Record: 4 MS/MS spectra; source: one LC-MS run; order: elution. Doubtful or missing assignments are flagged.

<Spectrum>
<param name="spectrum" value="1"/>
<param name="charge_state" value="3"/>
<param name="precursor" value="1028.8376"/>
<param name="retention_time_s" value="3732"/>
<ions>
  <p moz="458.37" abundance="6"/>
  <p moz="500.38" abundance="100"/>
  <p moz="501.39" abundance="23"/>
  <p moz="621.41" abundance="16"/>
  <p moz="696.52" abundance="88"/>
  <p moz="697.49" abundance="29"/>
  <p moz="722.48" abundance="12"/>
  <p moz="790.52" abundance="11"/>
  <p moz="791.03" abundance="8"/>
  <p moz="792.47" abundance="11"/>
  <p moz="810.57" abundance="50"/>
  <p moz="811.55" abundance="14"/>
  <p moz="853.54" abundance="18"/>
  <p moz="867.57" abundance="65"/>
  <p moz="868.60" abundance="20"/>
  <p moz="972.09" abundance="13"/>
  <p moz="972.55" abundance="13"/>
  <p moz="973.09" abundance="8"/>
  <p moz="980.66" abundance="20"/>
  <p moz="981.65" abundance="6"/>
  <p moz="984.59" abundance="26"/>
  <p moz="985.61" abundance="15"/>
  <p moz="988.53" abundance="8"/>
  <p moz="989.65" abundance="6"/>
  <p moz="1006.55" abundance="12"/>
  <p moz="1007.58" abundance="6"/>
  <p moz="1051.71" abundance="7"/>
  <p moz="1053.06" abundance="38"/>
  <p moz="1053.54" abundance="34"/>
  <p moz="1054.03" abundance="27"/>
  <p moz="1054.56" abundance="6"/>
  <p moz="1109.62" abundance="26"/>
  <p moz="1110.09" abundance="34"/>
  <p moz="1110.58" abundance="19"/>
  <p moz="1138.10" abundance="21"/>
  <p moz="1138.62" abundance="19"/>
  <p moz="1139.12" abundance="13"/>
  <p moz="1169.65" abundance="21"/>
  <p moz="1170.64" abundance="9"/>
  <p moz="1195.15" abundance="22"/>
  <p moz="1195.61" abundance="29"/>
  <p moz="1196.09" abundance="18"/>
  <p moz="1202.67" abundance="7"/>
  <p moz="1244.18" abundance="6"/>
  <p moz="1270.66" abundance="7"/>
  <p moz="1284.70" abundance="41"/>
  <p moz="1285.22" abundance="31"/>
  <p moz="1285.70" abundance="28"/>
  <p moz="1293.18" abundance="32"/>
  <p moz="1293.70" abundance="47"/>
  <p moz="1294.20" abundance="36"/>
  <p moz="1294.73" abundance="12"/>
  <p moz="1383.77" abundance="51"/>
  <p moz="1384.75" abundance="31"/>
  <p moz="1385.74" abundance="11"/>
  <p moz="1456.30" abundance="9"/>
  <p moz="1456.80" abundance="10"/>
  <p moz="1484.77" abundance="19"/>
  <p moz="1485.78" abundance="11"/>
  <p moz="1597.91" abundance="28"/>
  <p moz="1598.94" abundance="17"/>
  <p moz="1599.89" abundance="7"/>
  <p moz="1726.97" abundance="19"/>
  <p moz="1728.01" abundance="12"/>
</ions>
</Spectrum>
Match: [+229.1629]-DIYTMMGQN[+0.9840]VTLEC[+57.0215]FALGNPVPDIR [moderate]; alternatively [+229.1629]-DIYTMMGQ[+0.9840]NVTLEC[+57.0215]FALGNPVPDIR [very low]
Same sequence; the site is what is uncertain.
Measured neutral mass: 3083.491 Da
Peak identities (best match):
| m/z | ion |
|---|---|
| 458.37 | b2 |
| 500.38 | y4 |
| 501.39 | y4 isotope |
| 621.41 | b3 |
| 696.52 | y6 |
| 697.49 | y6 isotope |
| 722.48 | b4 |
| 790.52 | b12-H2O 2+ |
| 810.57 | y7 |
| 811.55 | y7 isotope |
| 853.54 | b5 |
| 867.57 | y8 |
| 868.60 | y8 isotope |
| 980.66 | y9 |
| 981.65 | y9 isotope |
| 984.59 | b6 |
| 985.61 | b6 isotope |
| 1051.71 | y10 |
| 1053.06 | b16 2+ |
| 1109.62 | b17 2+ |
| 1138.10 | b18 2+ |
| 1169.65 | b8 |
| 1170.64 | b8 isotope |
| 1195.15 | b19 2+ |
| 1284.70 | b9 |
| 1293.18 | b21 2+ |
| 1383.77 | b10 |
| 1384.75 | b10 isotope |
| 1456.80 | a11 |
| 1484.77 | b11 |
| 1485.78 | b11 isotope |
| 1597.91 | b12 |
| 1598.94 | b12 isotope |
| 1726.97 | b13 |
| 1728.01 | b13 isotope |

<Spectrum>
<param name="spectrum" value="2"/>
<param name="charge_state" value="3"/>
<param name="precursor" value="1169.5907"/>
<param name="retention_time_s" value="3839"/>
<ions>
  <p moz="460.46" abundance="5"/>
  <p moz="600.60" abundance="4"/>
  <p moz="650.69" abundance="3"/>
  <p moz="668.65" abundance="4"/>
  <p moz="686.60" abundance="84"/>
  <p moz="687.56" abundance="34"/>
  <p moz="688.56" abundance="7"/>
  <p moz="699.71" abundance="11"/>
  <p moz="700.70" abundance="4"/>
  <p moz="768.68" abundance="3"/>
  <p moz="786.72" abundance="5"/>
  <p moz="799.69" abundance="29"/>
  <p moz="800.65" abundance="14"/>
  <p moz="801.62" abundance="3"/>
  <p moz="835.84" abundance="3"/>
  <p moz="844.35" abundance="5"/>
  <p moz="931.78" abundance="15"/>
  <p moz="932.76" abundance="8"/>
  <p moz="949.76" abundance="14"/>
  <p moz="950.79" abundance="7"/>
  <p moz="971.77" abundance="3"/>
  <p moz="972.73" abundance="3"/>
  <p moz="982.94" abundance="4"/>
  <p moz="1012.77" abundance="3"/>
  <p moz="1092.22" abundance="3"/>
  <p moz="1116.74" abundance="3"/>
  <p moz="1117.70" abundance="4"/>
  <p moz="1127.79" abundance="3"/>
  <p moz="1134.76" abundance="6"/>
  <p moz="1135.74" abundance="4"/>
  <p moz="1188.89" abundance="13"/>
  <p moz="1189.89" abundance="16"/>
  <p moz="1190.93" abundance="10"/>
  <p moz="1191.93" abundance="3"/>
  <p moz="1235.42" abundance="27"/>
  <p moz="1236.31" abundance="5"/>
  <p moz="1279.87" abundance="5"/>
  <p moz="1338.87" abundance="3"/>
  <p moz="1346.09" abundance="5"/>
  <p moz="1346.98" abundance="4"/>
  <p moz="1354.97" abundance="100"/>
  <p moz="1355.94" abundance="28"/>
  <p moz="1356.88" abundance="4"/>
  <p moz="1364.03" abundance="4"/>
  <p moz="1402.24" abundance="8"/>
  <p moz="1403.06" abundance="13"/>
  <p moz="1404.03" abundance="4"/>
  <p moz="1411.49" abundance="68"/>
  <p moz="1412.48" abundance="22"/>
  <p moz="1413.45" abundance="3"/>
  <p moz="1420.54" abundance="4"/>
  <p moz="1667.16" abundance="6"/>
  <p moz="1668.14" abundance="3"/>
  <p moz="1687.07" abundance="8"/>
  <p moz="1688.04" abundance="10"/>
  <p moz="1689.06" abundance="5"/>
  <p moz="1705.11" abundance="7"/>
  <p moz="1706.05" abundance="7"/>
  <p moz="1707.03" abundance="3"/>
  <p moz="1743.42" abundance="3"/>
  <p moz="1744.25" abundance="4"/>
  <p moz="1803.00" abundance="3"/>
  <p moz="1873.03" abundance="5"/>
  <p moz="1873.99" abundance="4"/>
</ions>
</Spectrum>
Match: unknown
Measured neutral mass: 3505.750 Da

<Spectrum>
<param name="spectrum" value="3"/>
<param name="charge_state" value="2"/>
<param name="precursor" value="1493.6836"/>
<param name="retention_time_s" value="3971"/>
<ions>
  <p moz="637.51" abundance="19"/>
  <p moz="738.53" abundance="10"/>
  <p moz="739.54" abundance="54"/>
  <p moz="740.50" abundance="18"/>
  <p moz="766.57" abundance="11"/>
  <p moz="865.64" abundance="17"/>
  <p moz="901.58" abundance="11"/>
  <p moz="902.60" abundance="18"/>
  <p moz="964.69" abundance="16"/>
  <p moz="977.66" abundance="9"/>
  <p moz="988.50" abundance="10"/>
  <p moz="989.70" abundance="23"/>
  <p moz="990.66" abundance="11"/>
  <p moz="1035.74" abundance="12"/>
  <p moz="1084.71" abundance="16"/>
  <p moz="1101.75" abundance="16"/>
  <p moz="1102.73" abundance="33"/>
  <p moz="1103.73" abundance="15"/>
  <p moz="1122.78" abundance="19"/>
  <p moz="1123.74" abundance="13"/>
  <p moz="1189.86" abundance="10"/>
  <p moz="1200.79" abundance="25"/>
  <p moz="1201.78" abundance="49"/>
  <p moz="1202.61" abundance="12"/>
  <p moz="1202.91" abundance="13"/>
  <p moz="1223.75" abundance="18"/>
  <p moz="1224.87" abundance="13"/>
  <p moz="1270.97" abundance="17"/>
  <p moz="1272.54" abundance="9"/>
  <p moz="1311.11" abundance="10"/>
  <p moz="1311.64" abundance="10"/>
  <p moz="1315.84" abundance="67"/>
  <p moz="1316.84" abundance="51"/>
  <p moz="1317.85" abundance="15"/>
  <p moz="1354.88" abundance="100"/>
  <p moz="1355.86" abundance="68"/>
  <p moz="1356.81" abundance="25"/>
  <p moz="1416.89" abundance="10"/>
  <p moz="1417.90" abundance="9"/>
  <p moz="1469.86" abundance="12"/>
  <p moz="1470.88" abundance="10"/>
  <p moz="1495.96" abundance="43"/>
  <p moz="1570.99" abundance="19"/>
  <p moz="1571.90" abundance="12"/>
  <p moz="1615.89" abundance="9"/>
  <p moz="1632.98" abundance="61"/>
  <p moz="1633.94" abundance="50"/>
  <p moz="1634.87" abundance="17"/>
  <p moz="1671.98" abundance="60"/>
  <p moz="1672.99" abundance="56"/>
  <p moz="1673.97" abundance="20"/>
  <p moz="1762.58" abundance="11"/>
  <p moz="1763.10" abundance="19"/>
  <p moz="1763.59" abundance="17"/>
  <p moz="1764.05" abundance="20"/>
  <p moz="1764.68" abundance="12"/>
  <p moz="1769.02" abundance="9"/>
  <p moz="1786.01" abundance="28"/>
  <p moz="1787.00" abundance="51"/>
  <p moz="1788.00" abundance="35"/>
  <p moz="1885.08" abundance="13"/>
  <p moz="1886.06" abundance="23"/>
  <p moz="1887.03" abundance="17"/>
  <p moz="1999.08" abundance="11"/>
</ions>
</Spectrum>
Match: [+229.1629]-C[+57.0215]FSNYSLVN[+0.9840]TTN[+0.9840]MTSAVVEFWER [moderate]; alternatively [+229.1629]-C[+57.0215]FSN[+0.9840]YSLVNTTN[+0.9840]MTSAVVEFWER [very low]
Same sequence; the site is what is uncertain.
Measured neutral mass: 2985.353 Da
Peak identities (best match):
| m/z | ion |
|---|---|
| 637.51 | y4 |
| 738.53 | b4 |
| 766.57 | y5 |
| 865.64 | y6 |
| 901.58 | b5 |
| 964.69 | y7 |
| 988.50 | b6 |
| 1035.74 | y8 |
| 1084.71 | b7-NH3 |
| 1101.75 | b7 |
| 1122.78 | y9 |
| 1123.74 | y9 isotope |
| 1200.79 | b8 |
| 1223.75 | y10 |
| 1224.87 | y10 isotope |
| 1315.84 | b9 |
| 1316.84 | b9 isotope |
| 1354.88 | y11 |
| 1355.86 | y11 isotope |
| 1416.89 | b10 |
| 1417.90 | b10 isotope |
| 1469.86 | y12 |
| 1470.88 | y12 isotope |
| 1570.99 | y13 |
| 1571.90 | y13 isotope |
| 1615.89 | b12-NH3 |
| 1632.98 | b12 |
| 1633.94 | b12 isotope |
| 1671.98 | y14 |
| 1672.99 | y14 isotope |
| 1769.02 | y15-H2O |
| 1787.00 | y15 |
| 1788.00 | y15 isotope |
| 1886.06 | y16 |
| 1887.03 | y16 isotope |
| 1999.08 | y17 |

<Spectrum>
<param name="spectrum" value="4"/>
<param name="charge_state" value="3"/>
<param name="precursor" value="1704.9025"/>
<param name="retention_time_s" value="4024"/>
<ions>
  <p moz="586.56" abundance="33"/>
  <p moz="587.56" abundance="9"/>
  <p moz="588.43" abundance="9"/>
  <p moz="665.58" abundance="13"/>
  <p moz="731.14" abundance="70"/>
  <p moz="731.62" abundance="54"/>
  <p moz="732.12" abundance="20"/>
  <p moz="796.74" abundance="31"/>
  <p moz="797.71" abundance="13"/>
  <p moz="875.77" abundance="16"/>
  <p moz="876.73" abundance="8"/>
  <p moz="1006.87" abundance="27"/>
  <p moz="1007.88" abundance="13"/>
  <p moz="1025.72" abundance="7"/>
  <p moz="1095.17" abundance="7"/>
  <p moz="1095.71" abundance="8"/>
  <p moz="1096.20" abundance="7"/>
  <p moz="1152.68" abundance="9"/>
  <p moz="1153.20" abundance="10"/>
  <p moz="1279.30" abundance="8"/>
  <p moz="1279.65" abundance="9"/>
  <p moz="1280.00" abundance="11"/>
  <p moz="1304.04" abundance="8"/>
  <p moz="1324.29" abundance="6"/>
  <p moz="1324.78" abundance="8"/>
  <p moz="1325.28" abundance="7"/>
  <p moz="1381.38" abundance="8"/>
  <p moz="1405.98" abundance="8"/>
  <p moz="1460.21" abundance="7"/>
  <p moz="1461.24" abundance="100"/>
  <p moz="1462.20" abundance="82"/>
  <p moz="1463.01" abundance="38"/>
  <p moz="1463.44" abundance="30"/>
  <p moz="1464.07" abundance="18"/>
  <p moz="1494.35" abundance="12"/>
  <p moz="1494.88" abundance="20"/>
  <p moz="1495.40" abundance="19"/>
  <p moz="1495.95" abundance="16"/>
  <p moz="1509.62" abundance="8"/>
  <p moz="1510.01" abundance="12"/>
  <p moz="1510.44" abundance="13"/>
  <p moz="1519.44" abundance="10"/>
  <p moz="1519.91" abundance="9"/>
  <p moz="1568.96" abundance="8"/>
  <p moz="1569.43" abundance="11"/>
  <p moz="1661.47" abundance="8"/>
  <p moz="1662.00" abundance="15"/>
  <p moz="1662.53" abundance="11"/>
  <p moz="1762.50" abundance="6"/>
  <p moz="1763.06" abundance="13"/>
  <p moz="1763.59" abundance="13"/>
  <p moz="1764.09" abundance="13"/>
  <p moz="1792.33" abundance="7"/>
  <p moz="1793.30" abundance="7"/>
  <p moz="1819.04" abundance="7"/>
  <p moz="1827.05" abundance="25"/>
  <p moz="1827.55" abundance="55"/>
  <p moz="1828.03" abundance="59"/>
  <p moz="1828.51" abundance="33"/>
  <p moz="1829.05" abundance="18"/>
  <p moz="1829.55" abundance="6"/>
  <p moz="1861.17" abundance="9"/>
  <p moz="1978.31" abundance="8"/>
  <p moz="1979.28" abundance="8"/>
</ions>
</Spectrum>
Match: [+229.1629]-NEDRPIAPC[+57.0215]GAIANSMFN[+0.9840]DTLELYLVAN[+0.9840]ESDPK[+229.1629]PIPIPLK[+229.1629] [very low]; alternatively [+229.1629]-NEDRPIAPC[+57.0215]GAIAN[+0.9840]SMFN[+0.9840]DTLELYLVANESDPK[+229.1629]PIPIPLK[+229.1629] [very low]; alternatively [+229.1629]-NEDRPIAPC[+57.0215]GAIAN[+0.9840]SMFNDTLELYLVAN[+0.9840]ESDPK[+229.1629]PIPIPLK[+229.1629] [very low]
Same sequence; the site is what is uncertain.
Measured neutral mass: 5111.686 Da
Peak identities (best match):
| m/z | ion |
|---|---|
| 586.56 | y3 |
| 587.56 | y3 isotope |
| 588.43 | b3 |
| 731.14 | y9 2+ |
| 796.74 | y5 |
| 797.71 | y5 isotope |
| 1006.87 | y7 |
| 1007.88 | y7 isotope |
| 1025.72 | b7 |
| 1095.17 | b18 2+ |
| 1152.68 | b19 2+ |
| 1324.29 | b22 2+ |
| 1461.24 | y9 |
| 1462.20 | y9 isotope |
| 1509.62 | y37 3+ |
| 1510.01 | b25-H2O 2+ or b37 3+ |
| 1661.47 | b28 2+ |
| 1792.33 | y12 |
| 1793.30 | y12 isotope |
| 1827.05 | b31 2+ |
| 1978.31 | y14 |
| 1979.28 | y14 isotope |

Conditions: Recorded for this sample: organism: Mus musculus; material: cerebral cortex; time: adult; extract: N-glycopeptides (HILIC and multi-lectin enrichment, PNGase F deglycosylated); fraction: 11. Proteins were subjected to digestion with trypsin. These are CID spectra acquired on Orbitrap Fusion Lumos. Fragment m/z values are accurate only to about 0.5.